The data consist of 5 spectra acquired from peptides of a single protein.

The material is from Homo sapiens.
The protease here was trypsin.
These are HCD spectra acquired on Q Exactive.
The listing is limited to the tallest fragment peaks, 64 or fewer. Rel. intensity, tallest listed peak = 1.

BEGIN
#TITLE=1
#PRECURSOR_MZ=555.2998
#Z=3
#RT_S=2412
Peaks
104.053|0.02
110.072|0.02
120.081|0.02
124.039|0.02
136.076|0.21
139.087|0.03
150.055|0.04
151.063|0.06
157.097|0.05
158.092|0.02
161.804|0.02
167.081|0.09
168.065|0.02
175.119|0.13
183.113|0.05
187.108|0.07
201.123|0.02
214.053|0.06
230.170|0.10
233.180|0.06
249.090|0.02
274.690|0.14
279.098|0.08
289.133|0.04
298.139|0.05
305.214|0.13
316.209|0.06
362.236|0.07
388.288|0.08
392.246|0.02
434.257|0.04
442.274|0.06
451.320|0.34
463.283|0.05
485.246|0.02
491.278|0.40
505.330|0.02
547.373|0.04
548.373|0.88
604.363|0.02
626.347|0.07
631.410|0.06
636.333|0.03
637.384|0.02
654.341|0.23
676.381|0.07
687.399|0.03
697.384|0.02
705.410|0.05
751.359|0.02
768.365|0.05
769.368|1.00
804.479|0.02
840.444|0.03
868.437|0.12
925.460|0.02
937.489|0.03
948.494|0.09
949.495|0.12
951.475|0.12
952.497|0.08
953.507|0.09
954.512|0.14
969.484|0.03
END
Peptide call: [TMTpro]-GEYDVTM[Oxidation]PK[TMTpro] (99%)
What each peak is:
m/z 104.05: imm(M)
m/z 136.08: imm(Y)
m/z 183.11: int VT-18
m/z 201.12: int VT
m/z 249.09: int TM[Oxidation]
m/z 274.69: y2^2+
m/z 279.10: int YD
m/z 305.21: intact tag
m/z 362.24: b1
m/z 451.32: y1
m/z 463.28: a2
m/z 491.28: b2
m/z 548.37: y2
m/z 626.35: a3
m/z 631.41: y3-64
m/z 636.33: b3-18
m/z 654.34: b3
m/z 751.36: b4-18
m/z 769.37: b4
m/z 840.44: a5
m/z 868.44: b5
m/z 951.48: b6-18
m/z 969.48: b6
Likely co-fragmented peptide: [TMTpro]-ELGTVMR, 2+, precursor 555.32. Ions: y1 175.12, b3 604.36, y6 676.38, b4 705.41, b5 804.48

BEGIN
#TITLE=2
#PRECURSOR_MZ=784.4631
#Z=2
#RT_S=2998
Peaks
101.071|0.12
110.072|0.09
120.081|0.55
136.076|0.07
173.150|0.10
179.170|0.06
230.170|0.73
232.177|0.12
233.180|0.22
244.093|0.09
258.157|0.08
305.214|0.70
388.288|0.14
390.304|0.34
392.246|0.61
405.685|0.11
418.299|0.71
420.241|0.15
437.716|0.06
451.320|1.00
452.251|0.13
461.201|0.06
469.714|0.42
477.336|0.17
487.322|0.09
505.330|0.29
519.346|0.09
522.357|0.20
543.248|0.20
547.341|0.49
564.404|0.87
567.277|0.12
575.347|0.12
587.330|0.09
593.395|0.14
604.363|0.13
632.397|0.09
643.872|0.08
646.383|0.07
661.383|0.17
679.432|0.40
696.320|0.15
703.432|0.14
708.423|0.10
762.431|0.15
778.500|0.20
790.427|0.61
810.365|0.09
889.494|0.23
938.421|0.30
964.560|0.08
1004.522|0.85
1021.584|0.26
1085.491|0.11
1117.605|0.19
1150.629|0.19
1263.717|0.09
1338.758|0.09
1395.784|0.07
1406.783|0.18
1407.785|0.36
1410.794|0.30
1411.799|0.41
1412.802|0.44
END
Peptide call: [TMTpro]-LEGGEVDLK[TMTpro] (99%)
What each peak is:
m/z 244.09: int EGG
m/z 305.21: intact tag
m/z 390.30: a1
m/z 418.30: b1
m/z 451.32: y1
m/z 519.35: a2
m/z 547.34: b2
m/z 564.40: y2
m/z 604.36: b3
m/z 661.38: b4
m/z 679.43: y3
m/z 762.43: a5
m/z 778.50: y4
m/z 790.43: b5
m/z 889.49: b6
m/z 964.56: y6
m/z 1004.52: b7
m/z 1021.58: y7
m/z 1117.61: b8
m/z 1150.63: y8

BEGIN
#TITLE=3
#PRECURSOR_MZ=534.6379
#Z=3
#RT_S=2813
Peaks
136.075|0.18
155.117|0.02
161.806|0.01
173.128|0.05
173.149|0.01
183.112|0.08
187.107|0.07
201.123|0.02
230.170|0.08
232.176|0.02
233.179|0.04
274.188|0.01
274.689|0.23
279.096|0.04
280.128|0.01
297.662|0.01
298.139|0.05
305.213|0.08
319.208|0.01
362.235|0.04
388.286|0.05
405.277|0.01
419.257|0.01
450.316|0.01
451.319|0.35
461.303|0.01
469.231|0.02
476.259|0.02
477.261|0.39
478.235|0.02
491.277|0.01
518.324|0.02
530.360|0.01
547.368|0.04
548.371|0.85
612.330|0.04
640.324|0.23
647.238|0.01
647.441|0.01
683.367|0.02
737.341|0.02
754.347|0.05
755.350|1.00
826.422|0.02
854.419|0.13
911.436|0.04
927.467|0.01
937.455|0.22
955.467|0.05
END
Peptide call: [TMTpro]-GDYDVTVPK[TMTpro] (99%)
What each peak is:
m/z 136.08: imm(Y)
m/z 173.13: int VT-28
m/z 183.11: int VT-18
m/z 201.12: int VT
m/z 274.69: y2^2+
m/z 279.10: int DY
m/z 305.21: intact tag
m/z 362.24: b1
m/z 451.32: y1
m/z 477.26: b2
m/z 530.36: y2-18
m/z 548.37: y2
m/z 612.33: a3
m/z 640.32: b3
m/z 647.44: y3
m/z 737.34: b4-18
m/z 755.35: b4
m/z 826.42: a5
m/z 854.42: b5
m/z 927.47: a6
m/z 937.46: b6-18
m/z 955.47: b6

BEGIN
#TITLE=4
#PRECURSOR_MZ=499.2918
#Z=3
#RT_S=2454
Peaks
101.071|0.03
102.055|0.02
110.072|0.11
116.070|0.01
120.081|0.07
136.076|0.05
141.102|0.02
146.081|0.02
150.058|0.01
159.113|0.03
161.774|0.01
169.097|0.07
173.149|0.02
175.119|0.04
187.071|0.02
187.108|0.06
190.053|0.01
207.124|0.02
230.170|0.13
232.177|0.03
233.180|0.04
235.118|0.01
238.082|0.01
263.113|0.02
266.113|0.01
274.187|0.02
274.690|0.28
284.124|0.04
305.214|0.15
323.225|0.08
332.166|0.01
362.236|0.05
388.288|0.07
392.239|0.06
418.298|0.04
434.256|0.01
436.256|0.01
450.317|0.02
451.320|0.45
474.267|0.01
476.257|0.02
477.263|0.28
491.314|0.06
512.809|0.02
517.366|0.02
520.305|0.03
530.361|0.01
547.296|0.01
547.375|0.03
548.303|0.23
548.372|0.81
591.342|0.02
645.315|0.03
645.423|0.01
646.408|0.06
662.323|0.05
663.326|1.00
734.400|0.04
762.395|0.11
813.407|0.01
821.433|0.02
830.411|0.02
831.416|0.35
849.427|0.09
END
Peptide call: [TMTpro]-GDADVSVPK[TMTpro] (99%)
What each peak is:
m/z 159.11: int VS-28
m/z 169.10: int VS-18
m/z 187.07: int DA
m/z 187.11: int VS
m/z 274.69: y2^2+
m/z 305.21: intact tag
m/z 362.24: b1
m/z 451.32: y1
m/z 477.26: b2
m/z 520.31: a3
m/z 530.36: y2-18
m/z 548.30: b3
m/z 548.37: y2
m/z 645.32: b4-18
m/z 663.33: b4
m/z 734.40: a5
m/z 762.40: b5
m/z 821.43: a6
m/z 831.42: b6-18
m/z 849.43: b6

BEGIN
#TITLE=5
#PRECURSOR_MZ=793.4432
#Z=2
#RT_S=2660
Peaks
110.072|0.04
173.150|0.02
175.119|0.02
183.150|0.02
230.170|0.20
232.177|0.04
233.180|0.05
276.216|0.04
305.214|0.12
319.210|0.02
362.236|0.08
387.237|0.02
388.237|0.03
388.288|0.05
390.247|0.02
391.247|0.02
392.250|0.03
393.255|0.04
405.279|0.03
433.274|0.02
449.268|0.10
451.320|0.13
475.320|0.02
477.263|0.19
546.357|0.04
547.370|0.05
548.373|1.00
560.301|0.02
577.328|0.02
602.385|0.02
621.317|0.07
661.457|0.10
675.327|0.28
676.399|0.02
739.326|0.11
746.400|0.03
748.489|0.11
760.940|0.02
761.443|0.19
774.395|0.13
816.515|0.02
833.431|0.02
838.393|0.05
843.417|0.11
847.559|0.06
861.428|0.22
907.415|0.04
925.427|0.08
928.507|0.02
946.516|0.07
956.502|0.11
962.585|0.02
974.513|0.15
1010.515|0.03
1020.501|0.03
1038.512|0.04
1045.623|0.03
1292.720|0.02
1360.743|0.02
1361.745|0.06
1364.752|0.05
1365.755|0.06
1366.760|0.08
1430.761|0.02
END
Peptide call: [TMTpro]-GDM[Oxidation]DVSLPK[TMTpro] (99%)
What each peak is:
m/z 305.21: intact tag
m/z 362.24: b1
m/z 449.27: a2
m/z 451.32: y1
m/z 477.26: b2
m/z 548.37: y2
m/z 560.30: b3-64
m/z 661.46: y3
m/z 675.33: b4-64
m/z 739.33: b4
m/z 748.49: y4
m/z 761.44: p-64^2+
m/z 774.40: b5-64
m/z 838.39: b5
m/z 847.56: y5
m/z 861.43: b6-64
m/z 907.42: b6-18
m/z 925.43: b6
m/z 962.59: y6
m/z 974.51: b7-64
m/z 1010.52: a7
m/z 1020.50: b7-18
m/z 1038.51: b7
m/z 1045.62: y7-64

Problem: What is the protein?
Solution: Neuroblast differentiation-associated protein AHNAK (AHNAK, Q09666).